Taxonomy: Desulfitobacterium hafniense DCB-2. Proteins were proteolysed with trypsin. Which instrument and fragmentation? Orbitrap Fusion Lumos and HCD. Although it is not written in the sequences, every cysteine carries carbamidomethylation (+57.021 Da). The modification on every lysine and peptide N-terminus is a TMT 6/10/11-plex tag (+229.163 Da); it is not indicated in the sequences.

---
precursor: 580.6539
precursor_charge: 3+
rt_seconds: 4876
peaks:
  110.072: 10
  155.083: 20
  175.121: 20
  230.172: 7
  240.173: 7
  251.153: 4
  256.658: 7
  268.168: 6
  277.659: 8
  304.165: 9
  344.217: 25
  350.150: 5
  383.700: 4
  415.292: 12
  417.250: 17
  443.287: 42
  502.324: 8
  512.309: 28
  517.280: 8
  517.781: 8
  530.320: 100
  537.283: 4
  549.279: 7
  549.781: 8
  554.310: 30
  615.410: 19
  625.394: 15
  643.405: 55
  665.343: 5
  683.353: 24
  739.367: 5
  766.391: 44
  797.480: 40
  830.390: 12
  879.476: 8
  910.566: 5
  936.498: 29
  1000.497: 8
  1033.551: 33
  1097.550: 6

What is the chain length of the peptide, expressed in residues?
13 residues long.

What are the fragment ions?
110.072 -> H immonium, 155.083 -> int. PG, 175.121 -> y1, 230.172 -> cleaved tag, 251.153 -> int. HL, 268.168 -> int. LPG, 277.659 -> y4(2+), 304.165 -> y2, 344.217 -> b1, 415.292 -> a2, 417.250 -> y3, 443.287 -> b2, 502.324 -> a3, 512.309 -> b3-H2O, 517.280 -> y9-CH4SO(2+), 517.781 -> y9-CH4SO(2+) 13C, 530.320 -> b3, 537.283 -> y4-NH3, 549.279 -> y9(2+), 549.781 -> y9(2+) 13C, 554.310 -> y4, 615.410 -> a4, 625.394 -> b4-H2O, 643.405 -> b4, 665.343 -> y5-H2O, 683.353 -> y5, 766.391 -> y6-CH4SO, 797.480 -> b6, 830.390 -> y6, 879.476 -> y7-CH4SO, 910.566 -> b7, 936.498 -> y8-CH4SO, 1000.497 -> y8, 1033.551 -> y9-CH4SO, 1097.550 -> y9

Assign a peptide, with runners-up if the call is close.
NVSLPGIM(ox)EHLER
Confidence in the match: firm

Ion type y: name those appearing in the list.
y1, y2, y3, y4, y5, y6, y8 and y9.

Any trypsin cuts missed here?
Zero.

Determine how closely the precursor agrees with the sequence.
Error in ppm: +9.2 (calculated m/z 580.6486).